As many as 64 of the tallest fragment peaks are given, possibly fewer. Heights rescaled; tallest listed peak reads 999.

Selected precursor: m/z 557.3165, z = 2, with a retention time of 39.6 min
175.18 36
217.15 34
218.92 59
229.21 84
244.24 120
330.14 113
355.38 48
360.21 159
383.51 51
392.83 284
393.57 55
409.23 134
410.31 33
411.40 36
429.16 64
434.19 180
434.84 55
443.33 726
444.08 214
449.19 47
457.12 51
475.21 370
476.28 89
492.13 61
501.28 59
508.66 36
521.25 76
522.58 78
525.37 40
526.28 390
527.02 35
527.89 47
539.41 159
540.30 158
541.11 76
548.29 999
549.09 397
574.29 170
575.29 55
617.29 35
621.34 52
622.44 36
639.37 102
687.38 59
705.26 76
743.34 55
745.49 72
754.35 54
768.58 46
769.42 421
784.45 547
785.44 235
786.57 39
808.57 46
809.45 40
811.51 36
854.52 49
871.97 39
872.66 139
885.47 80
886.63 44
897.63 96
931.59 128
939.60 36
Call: IDTPIVN[Deamidated]GKR (0.99)
Mods: deamidation on N7; Elemental formula: C48H84N14O16; Precursor error: -0.5 ppm; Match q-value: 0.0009; Protein match: G-D-glutamyl-meso-diaminopimelate peptidase (HNR31_000222, A0A7V9Z3T7); Organism: Thermaerobacillus caldiproteolyticus; Order not fixed by the main ion series: I1-D2
Fragment annotation: y1 at 175.18; y3 at 360.21; y4 at 475.21; y5 at 574.29; y6 at 687.38; y7 at 784.45; y7++ at 392.83; y8 at 885.47; y8++ at 443.33; b2 at 229.21; b3 at 330.14; b5 at 540.30; b6 at 639.37; b7 at 754.35; b8 at 811.51; b9 at 939.60; y8-H2O++ at 434.19; b4-H2O at 409.23; b6-H2O at 621.34; precursor-H2O++ at 548.29; b4-H2O isotope at 410.31; y4 isotope at 476.28; b5 isotope at 541.11; y5 isotope at 575.29; y7 isotope at 785.44; y8 isotope at 886.63

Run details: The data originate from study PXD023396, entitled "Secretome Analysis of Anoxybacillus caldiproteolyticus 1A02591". Derived from Thermaerobacillus caldiproteolyticus. Sample details: strain: 1A02591; material: culture supernatant (secretome); medium: casein medium (0.3% casein, 0.2% yeast extract, artificial seawater, pH 7.5); time: 12 h growth at 55°C; extract: TCA/acetone precipitated proteins, trypsin digest; genome: JAEILW000000000. Peptides were generated by digestion with trypsin. The fragmentation method was CID, and the measurements were made on LTQ Orbitrap Elite. MS2 resolution: low (0.5 m/z tolerance).